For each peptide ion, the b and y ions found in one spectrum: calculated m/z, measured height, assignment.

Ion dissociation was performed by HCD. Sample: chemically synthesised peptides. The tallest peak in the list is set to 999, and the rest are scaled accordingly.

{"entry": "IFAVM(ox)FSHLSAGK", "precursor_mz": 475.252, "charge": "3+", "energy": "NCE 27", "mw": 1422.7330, "ms2": [[147.113,221,"y1"],[204.134,67,"y2"],[261.160,303,"b2"],[362.203,110,"y4"],[497.245,351,"y9^2"],[546.779,328,"y10^2"],[582.298,999,"y11^2"],[612.346,128,"y6"],[655.832,519,"y12^2"],[699.378,129,"y7"],[846.447,193,"y8"],[993.482,135,"y9"]]}

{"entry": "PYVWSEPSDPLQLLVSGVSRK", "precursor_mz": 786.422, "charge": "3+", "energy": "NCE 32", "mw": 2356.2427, "ms2": [[147.113,65,"y1"],[261.123,999,"b2"],[303.214,27,"y2"],[317.188,33,"y6^2"],[360.192,565,"b3"],[366.722,25,"y7^2"],[390.246,75,"y3"],[479.806,22,"y9^2"],[489.314,28,"y4"],[543.835,34,"y10^2"],[546.271,122,"b4"],[633.368,552,"y6"],[648.904,377,"y12^2"],[706.417,62,"y13^2"],[732.436,499,"y7"],[762.346,240,"b6"],[798.459,775,"y15^2"],[845.520,371,"y8"],[862.981,86,"y16^2"],[906.497,259,"y17^2"],[958.604,254,"y9"],[999.536,285,"y18^2"],[1049.071,150,"y19^2"],[1061.457,172,"b9"],[1086.663,178,"y10"],[1130.602,40,"y20^2"],[1271.594,57,"b11"],[1296.800,203,"y12"],[1498.859,20,"y14"],[1595.911,57,"y15"]]}

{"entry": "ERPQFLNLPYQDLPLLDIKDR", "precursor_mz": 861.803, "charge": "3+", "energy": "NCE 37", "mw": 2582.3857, "ms2": [[175.119,287,"y1"],[286.151,83,"b2"],[290.146,53,"y2"],[386.211,25,"b6^2"],[418.241,44,"y3"],[436.764,30,"y7^2"],[443.233,57,"b7^2"],[485.290,139,"y8^2"],[499.775,65,"b8^2"],[511.262,81,"b4"],[531.325,385,"y4"],[646.352,190,"y5"],[658.331,114,"b5"],[759.436,233,"y6"],[771.415,98,"b6"],[872.520,138,"y7"],[885.458,480,"b7"],[969.573,999,"y8"],[998.542,552,"b8"],[1082.657,192,"y9"],[1197.684,140,"y10"],[1258.658,89,"b10"],[1325.742,74,"y11"],[1501.743,194,"b12"],[1585.858,61,"y13"]]}

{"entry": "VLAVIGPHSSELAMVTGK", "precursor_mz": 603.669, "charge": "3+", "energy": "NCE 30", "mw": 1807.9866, "ms2": [[147.113,54,"y1"],[204.134,102,"y2"],[213.160,346,"b2"],[284.197,235,"b3"],[305.182,216,"y3"],[383.265,40,"b4"],[404.250,68,"y4"],[535.291,48,"y5"],[580.292,106,"y11^2"],[606.328,39,"y6"],[628.819,149,"y12^2"],[657.330,328,"y13^2"],[713.872,435,"y14^2"],[719.412,32,"y7"],[763.406,234,"y15^2"],[798.924,999,"y16^2"],[848.455,17,"y8"],[855.466,168,"y17^2"],[935.487,55,"y9"],[1022.519,112,"y10"],[1159.578,23,"y11"],[1256.630,40,"y12"],[1313.652,36,"y13"],[1426.736,6,"y14"]]}

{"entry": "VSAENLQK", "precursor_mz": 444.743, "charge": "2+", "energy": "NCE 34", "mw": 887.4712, "ms2": [[147.113,86,"y1"],[187.108,250,"b2"],[258.145,200,"b3"],[275.171,217,"y2"],[388.255,144,"y3"],[501.230,5,"b5"],[502.298,221,"y4"],[614.314,42,"b6"],[631.341,201,"y5"],[702.378,564,"y6"],[789.410,999,"y7"]]}